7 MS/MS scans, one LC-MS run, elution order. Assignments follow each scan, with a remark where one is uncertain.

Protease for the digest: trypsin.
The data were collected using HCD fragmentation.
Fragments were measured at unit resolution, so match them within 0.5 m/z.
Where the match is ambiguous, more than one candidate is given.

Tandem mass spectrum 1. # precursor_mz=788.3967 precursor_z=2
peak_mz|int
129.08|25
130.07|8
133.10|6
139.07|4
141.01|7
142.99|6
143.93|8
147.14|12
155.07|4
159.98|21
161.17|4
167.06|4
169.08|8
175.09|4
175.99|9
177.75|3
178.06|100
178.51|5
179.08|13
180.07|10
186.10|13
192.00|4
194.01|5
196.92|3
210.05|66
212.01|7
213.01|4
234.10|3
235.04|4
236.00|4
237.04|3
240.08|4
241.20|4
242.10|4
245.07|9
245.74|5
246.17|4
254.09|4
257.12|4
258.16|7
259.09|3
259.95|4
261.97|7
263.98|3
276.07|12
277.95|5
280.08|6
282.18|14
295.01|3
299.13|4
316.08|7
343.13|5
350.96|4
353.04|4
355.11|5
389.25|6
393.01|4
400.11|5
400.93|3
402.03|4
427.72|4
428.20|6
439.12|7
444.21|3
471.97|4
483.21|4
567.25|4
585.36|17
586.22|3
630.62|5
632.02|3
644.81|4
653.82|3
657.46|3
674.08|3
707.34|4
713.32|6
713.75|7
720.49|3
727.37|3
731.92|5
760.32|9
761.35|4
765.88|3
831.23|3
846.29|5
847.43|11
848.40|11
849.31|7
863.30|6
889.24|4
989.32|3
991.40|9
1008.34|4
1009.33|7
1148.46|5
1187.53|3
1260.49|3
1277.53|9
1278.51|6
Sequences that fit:
  [Carbamidomethyl]-LKEC[Carbamidomethyl]C[Carbamidomethyl]DKPVLEK, probability 0.40
  LK[Carbamidomethyl]EC[Carbamidomethyl]C[Carbamidomethyl]DKPVLEK, probability 0.35
  another sequence or form, probability 0.25
Measured neutral mass: 1574.779 Da
Matched peaks for the first candidate:
129.08 → y1-H2O
585.36 → y5
282.18 → b2-NH3
276.07 → y2
147.14 → y1
991.40 → b7
1277.53 → y10
258.16 → y2-H2O
863.30 → b6
428.20 → b3
1278.51 → y10 isotope
389.25 → y3
846.29 → b6-NH3
1148.46 → y9
299.13 → b2
1260.49 → y10-NH3
586.22 → y5 isotope
1187.53 → b9

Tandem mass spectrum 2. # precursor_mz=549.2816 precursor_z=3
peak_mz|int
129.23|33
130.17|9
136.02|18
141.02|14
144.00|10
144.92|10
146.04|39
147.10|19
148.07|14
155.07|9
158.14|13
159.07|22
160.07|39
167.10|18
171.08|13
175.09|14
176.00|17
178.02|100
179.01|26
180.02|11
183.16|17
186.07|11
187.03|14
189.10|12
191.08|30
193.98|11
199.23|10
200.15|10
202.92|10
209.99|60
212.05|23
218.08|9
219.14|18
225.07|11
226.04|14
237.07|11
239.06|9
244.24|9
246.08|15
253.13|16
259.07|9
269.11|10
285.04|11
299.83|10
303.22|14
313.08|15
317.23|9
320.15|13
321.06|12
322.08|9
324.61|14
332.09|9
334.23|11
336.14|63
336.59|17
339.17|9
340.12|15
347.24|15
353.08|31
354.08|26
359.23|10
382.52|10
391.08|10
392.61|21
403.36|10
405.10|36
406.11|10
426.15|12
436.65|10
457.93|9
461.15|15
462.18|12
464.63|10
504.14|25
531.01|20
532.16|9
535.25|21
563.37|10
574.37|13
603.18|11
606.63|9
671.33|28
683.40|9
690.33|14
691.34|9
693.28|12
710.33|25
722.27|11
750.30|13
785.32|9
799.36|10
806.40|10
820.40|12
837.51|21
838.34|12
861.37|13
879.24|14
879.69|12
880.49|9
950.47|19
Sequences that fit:
  KDH[Carbamidomethyl]SGQVFSVVSNGK, probability 0.65
  another sequence or form, probability 0.35
Measured neutral mass: 1644.823 Da
Matched peaks:
160.07 → y3²⁺
405.10 → y4
129.23 → y1-H2O
504.14 → y5
710.33 → b6
837.51 → y8
690.33 → y7
838.34 → y8 isotope
406.11 → y4 isotope
244.24 → b2

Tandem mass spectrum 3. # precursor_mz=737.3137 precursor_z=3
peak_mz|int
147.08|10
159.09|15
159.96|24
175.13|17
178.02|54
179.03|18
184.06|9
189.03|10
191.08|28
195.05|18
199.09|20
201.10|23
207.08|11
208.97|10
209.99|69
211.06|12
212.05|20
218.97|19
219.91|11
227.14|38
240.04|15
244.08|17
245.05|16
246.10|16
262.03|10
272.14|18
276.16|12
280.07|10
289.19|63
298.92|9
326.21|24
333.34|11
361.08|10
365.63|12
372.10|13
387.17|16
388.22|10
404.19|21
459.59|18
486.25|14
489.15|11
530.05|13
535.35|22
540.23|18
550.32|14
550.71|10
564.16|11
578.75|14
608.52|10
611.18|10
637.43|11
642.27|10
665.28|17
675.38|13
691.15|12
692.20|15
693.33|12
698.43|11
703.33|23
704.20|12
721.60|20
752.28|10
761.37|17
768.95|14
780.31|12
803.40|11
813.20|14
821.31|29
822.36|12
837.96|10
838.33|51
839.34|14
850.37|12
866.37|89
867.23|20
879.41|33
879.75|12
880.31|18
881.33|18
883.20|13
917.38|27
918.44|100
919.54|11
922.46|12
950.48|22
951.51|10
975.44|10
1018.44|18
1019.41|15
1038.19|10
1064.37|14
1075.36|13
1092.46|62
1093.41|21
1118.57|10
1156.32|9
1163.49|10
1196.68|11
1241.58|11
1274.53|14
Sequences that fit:
  DRVDC[Carbamidomethyl]GYPEVTPEQC[Carbamidomethyl]N[Deamidated]NR, probability 0.90
  DRVDC[Carbamidomethyl]GYPEVTPEQC[Carbamidomethyl]NN[Deamidated]R, probability 0.10
Precursor mass error: +1.3 ppm | Measured neutral mass: 2208.919 Da
Matched peaks for the first candidate:
918.44 → y7
866.37 → b7
289.19 → y2
1092.46 → b9
838.33 → a7
821.31 → y6
703.33 → b6
404.19 → y3
1093.41 → b9 isotope
867.23 → b7 isotope
1018.44 → b17²⁺
272.14 → b2
175.13 → y1
387.17 → y3-NH3
1019.41 → y8
486.25 → b4
1274.53 → b11-H2O
822.36 → y6 isotope
704.20 → b6 isotope
564.16 → y4
919.54 → y7 isotope
1118.57 → y9

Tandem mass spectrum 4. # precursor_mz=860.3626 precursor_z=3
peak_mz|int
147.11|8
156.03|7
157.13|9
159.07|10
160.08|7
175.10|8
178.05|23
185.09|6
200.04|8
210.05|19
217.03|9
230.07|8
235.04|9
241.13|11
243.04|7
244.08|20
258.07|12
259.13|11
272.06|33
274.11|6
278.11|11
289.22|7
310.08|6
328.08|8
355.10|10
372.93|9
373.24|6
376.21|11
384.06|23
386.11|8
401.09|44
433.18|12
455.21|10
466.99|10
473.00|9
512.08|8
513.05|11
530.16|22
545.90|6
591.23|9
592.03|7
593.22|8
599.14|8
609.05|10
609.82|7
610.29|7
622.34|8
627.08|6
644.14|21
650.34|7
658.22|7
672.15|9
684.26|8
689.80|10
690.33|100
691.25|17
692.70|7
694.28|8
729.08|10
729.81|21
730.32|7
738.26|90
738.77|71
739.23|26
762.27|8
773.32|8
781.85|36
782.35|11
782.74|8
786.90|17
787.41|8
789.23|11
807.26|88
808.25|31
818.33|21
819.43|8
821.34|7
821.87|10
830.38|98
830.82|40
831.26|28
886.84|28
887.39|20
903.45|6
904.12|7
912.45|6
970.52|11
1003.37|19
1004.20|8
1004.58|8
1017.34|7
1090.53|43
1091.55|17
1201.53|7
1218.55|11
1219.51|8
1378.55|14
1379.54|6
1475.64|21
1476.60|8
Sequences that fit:
  C[Pyro-carbamidomethyl]QEENYLPSPC[Carbamidomethyl]QSGQKPC[Carbamidomethyl]GSGGR, probability 0.75
  another sequence or form, probability 0.25
Measured neutral mass: 2578.066 Da
Matched peaks:
690.33 → y7
830.38 → y16²⁺
738.26 → y14²⁺
807.26 → b6
401.09 → b3
1090.53 → y11
781.85 → y15²⁺
272.06 → b2
808.25 → b6 isotope
886.84 → y17²⁺
384.06 → b3-NH3
530.16 → b4
644.14 → b5
818.33 → y8
1475.64 → y14
244.08 → a2
1003.37 → y10
1091.55 → y11 isotope
691.25 → y7 isotope
1378.55 → y13
433.18 → y5
1218.55 → y12 or y22²⁺
376.21 → y4
789.23 → b6-H2O or b13²⁺
689.80 → y13²⁺
157.13 → y1-H2O
684.26 → y19³⁺
819.43 → y8 isotope
1476.60 → y14 isotope
1004.20 → y10 isotope
593.22 → y6
512.08 → b4-H2O
175.10 → y1
821.34 → y16-H2O²⁺
289.22 → y3
1017.34 → b8
627.08 → b5-NH3
1379.54 → y13 isotope
373.24 → a3
545.90 → y11²⁺

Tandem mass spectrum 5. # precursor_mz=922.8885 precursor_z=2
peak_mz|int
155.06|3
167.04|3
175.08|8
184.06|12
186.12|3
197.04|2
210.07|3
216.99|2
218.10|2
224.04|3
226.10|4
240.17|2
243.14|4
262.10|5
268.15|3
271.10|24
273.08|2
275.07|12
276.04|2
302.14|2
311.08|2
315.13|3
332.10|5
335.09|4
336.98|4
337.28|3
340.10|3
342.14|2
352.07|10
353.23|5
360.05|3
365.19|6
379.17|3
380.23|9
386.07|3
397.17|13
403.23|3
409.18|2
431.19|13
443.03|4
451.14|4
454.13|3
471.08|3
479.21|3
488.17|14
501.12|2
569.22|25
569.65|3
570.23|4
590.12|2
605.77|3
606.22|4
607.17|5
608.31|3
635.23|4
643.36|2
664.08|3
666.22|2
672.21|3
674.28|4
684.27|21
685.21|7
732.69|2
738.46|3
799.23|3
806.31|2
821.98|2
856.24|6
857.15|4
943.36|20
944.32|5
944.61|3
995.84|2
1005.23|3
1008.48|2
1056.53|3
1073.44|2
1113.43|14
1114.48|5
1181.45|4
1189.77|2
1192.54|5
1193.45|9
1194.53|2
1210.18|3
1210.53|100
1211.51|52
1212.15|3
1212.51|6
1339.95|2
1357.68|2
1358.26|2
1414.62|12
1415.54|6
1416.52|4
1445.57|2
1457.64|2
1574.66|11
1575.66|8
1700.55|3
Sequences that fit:
  [Carbamidomethyl]-VNC[Carbamidomethyl]GFPGISGDDC[Carbamidomethyl]FSR, probability 0.75
  another sequence or form, probability 0.25
Measured neutral mass: 1843.762 Da
Matched peaks:
1210.53 → y11
1211.51 → y11 isotope
569.22 → y4
271.10 → b2
684.27 → y5
943.36 → y8
1113.43 → y10
488.17 → b4
431.19 → b3
1414.62 → y13
1574.66 → y14
1193.45 → y11-NH3
175.08 → y1
1575.66 → y14 isotope
685.21 → y5 isotope
856.24 → y7
1415.54 → y13 isotope
607.17 → a5
1114.48 → y10 isotope
262.10 → y2
944.32 → y8 isotope
1192.54 → y11-H2O
635.23 → b5
857.15 → y7 isotope
243.14 → a2
799.23 → y6
605.77 → y11²⁺
403.23 → a3
471.08 → b4-NH3
1056.53 → y9
409.18 → y3
1194.53 → y11-NH3 isotope
666.22 → y5-H2O
1357.68 → y12

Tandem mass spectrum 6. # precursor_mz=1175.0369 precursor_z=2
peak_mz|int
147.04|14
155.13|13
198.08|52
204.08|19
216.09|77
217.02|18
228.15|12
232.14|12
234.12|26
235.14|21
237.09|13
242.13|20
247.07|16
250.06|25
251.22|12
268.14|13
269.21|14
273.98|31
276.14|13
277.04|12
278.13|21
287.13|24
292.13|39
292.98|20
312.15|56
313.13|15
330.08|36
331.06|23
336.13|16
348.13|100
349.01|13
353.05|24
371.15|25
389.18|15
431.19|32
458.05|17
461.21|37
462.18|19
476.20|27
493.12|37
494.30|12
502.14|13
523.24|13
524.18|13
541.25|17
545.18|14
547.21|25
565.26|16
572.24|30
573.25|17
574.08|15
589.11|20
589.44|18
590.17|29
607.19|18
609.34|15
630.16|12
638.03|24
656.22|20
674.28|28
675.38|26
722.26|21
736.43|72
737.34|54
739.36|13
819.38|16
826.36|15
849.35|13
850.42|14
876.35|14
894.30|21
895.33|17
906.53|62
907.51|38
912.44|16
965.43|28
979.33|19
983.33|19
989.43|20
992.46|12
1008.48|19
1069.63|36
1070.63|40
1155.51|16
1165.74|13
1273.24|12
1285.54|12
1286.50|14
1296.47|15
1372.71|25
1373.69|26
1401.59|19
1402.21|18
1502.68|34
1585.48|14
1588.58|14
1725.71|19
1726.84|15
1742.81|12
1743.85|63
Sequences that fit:
  [Carbamyl]-ATNYNPGSESTDYGIFQINSK, probability 0.85
  another sequence or form, probability 0.15
Precursor mass error: +1.5 ppm | Measured neutral mass: 2348.059 Da
Matched peaks:
348.13 → y3
216.09 → b2
736.43 → y6
906.53 → y8
312.15 → b3-H2O
198.08 → b2-H2O
907.51 → y8 isotope
461.21 → y4
493.12 → b4
330.08 → b3
1069.63 → y9
572.24 → y5-NH3
590.17 → b5-NH3
476.20 → b4-NH3
234.12 → y2
1373.69 → y12 isotope
1372.71 → y12
589.44 → y5
607.19 → b5
1588.58 → y14
147.04 → y1
849.35 → y7
1742.81 → y16
494.30 → b4 isotope
1285.54 → y11

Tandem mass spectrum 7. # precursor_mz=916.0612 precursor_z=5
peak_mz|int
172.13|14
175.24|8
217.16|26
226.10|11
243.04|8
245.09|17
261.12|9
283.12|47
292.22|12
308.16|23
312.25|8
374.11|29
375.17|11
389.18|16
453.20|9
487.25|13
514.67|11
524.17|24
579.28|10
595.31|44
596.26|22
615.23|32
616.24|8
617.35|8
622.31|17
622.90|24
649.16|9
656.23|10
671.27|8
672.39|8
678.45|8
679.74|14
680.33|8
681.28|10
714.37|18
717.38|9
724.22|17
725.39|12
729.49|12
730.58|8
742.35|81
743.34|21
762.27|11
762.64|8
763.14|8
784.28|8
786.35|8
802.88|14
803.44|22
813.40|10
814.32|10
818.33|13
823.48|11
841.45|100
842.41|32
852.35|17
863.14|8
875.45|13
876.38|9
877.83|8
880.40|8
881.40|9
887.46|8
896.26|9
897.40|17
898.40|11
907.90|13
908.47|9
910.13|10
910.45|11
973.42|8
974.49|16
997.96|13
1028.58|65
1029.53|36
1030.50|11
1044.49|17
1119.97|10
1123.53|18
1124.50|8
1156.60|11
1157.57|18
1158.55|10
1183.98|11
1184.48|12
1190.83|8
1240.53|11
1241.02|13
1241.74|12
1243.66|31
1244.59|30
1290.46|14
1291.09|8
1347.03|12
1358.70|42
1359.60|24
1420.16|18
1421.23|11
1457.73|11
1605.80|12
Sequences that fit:
  VRTDAFMPGQSFELRFLVLENEYQVFVN[Deamidated]SKPIC[Carbamidomethyl]QFAHR at M+2, probability 0.85
  another sequence or form, probability 0.15
Measured neutral mass: 4575.270 Da (M+2 peak)
Matched peaks:
1028.58 → y8
1358.70 → y11
1029.53 → y8 isotope
1243.66 → y10
1244.59 → y10 isotope
1359.60 → y11 isotope
1420.16 → y23²⁺
622.31 → y10²⁺
802.88 → y13²⁺
818.33 → y6
1241.02 → y20²⁺
1347.03 → y22²⁺
1184.48 → y19²⁺
729.49 → y12²⁺
1457.73 → y12
1156.60 → y9
672.39 → b6-H2O
175.24 → y1
1190.83 → b11
1291.09 → b22²⁺
312.25 → y2